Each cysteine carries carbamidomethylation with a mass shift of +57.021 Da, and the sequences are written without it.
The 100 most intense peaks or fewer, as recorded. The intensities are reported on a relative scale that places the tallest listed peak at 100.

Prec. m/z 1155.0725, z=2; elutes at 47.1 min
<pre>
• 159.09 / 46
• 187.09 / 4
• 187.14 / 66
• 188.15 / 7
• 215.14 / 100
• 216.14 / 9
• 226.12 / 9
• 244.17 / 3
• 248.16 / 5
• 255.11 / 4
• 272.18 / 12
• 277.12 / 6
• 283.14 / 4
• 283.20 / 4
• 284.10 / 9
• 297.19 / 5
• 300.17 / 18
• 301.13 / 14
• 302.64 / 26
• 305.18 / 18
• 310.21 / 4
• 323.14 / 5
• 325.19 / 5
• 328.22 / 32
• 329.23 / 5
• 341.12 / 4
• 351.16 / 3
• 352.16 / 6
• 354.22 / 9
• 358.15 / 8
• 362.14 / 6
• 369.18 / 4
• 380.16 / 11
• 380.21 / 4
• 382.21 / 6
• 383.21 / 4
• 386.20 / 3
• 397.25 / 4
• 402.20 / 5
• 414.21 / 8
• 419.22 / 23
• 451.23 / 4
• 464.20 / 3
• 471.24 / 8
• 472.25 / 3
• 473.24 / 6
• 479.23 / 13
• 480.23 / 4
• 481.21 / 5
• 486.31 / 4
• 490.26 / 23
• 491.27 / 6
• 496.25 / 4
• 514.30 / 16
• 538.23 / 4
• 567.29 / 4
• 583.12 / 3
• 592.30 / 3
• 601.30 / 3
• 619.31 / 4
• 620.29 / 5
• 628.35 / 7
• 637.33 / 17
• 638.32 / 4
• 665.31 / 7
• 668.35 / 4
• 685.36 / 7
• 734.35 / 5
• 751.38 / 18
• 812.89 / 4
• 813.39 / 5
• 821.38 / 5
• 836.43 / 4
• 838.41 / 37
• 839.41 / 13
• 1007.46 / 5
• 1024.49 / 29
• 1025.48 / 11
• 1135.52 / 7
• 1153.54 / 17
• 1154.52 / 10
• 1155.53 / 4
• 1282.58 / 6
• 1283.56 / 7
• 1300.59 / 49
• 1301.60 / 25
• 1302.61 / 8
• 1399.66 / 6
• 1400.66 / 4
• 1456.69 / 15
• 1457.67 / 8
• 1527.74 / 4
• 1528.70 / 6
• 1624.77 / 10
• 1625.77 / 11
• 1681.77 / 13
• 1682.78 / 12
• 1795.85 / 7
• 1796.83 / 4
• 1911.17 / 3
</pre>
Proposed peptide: TIIWNGPAGVFEWSNFANGTK (99%)
Precursor error: +1.2 ppm | Explained intensity: 77% | Backbone bonds with an ion: 17 of 20 | Protein match: Phosphoglycerate kinase (EmuJ_001043100, A0A068YDR2) | Protein positions: 331-351 | Protein's organism: Echinococcus multilocularis | Neutral mass: 2308.130 Da | Order not shown by the fragments: T1-I2, F11-E12, T20-K21
Peak annotations: 215.14: b2; 187.14: a2; 1300.59: y11; 159.09: imm W; 838.41: y8; 328.22: b3; 1024.49: y9; 1301.60: y11 isotope; 490.26: y5; 419.22: y4; 305.18: y3; 300.17: internal IW; 751.38: y7; 637.33: y6; 514.30: b4; 1456.69: y13; 301.13: internal WN; 1681.77: y16; 839.41: y8 isotope; 1682.78: y16 isotope; 272.18: internal IW-CO; 1625.77: y15 isotope; 1025.48: y9 isotope; 1624.77: y15; 226.12: internal GPA; 216.14: b2 isotope; 1302.61: y11 2nd isotope; 358.15: internal WNG; 414.21: internal IWN; 1135.52: y10-H2O; 628.35: b5; 1283.56: y11-NH3; 188.15: a2 isotope; 1795.85: y17; 685.36: b6; 1282.58: y11-H2O; 491.27: y5 isotope; 277.12: internal FE; 473.24: y5-NH3; 1399.66: y12; 734.35: y7-NH3; 325.19: internal PAGV; 821.38: y8-NH3; 402.20: y4-NH3; 329.23: b3 isotope; 248.16: y2; 813.39: y15²⁺ isotope; 1007.46: y9-NH3; 486.31: a4; 283.14: internal GPAG; 1527.74: y14; 310.21: b3-H2O; 1400.66: y12 isotope; 668.35: b6-NH3; 812.89: y15²⁺; 836.43: b8-NH3; 619.31: y6-H2O; 472.25: y5-H2O; 601.30: internal PAGVFE

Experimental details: Organism: Echinococcus multilocularis. The sample: material: metacestode vesicle tissue; method: nanoLC C18, Q Exactive, data-dependent label-free. Cleaved with trypsin. MS2 fragmentation method: HCD.